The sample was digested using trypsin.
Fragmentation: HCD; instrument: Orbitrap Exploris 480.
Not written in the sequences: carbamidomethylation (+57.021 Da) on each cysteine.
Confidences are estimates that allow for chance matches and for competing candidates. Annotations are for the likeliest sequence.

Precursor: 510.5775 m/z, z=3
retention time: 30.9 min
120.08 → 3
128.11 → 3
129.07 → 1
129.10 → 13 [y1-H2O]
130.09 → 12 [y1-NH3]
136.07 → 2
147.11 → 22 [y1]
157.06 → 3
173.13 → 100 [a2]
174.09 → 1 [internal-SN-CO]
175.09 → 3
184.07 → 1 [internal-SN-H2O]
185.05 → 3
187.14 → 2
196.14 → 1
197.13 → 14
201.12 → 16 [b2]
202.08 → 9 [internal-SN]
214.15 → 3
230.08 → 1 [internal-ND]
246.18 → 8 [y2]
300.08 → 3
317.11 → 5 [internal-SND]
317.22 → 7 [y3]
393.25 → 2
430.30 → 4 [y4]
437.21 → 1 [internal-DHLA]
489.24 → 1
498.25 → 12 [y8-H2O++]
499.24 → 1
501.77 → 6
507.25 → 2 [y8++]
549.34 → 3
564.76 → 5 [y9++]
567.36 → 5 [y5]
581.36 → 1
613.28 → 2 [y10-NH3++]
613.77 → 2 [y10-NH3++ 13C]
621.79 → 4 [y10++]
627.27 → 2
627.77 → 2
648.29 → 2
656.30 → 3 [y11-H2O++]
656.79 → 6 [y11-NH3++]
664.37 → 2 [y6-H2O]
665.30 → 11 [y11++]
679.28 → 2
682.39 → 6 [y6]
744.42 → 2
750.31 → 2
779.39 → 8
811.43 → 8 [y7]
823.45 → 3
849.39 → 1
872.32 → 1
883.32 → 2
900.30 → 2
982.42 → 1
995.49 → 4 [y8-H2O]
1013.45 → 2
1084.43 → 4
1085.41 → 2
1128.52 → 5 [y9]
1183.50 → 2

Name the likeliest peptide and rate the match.
SLSNDW(+15.99)EDHLAVK [90%]

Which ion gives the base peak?
The ion at m/z 173.13 is a2, corresponding to the first 2 residues (SL), charge 1+, minus CO.